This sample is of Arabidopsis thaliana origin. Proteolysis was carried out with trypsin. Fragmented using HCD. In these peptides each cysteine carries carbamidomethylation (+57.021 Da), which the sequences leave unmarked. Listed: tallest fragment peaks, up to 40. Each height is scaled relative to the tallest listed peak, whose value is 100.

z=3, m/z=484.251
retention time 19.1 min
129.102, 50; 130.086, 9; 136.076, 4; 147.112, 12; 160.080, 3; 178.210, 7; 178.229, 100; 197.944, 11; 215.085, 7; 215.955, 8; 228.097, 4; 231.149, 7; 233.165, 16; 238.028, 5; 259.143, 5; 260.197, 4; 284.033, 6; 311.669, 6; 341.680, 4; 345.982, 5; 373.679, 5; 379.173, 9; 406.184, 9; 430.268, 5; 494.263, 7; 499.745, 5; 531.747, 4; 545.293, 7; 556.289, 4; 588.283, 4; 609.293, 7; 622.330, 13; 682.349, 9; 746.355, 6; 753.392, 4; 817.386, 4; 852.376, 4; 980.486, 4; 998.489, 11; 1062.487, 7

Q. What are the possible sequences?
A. KFLGSTAHDSM[Oxidation]LK (0.99)

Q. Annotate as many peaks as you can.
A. [(147.112, "y1"), (260.197, "y2"), (494.263, "y4"), (609.293, "y5"), (746.355, "y6"), (373.679, "y6 2+"), (817.386, "y7"), (1062.487, "y10"), (531.747, "y10 2+"), (588.283, "y11 2+"), (129.102, "y1-H2O"), (130.086, "y1-NH3"), (430.268, "y4-CH4SO"), (545.293, "y5-CH4SO"), (682.349, "y6-CH4SO"), (341.680, "y6-CH4SO 2+"), (753.392, "y7-CH4SO"), (998.489, "y10-CH4SO"), (499.745, "y10-CH4SO 2+"), (556.289, "y11-CH4SO 2+"), (259.143, "b2-NH3")]

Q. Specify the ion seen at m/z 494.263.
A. The ion y4 gives the peak at m/z 494.263; it corresponds to the last 4 residues (SMLK), charge 1+.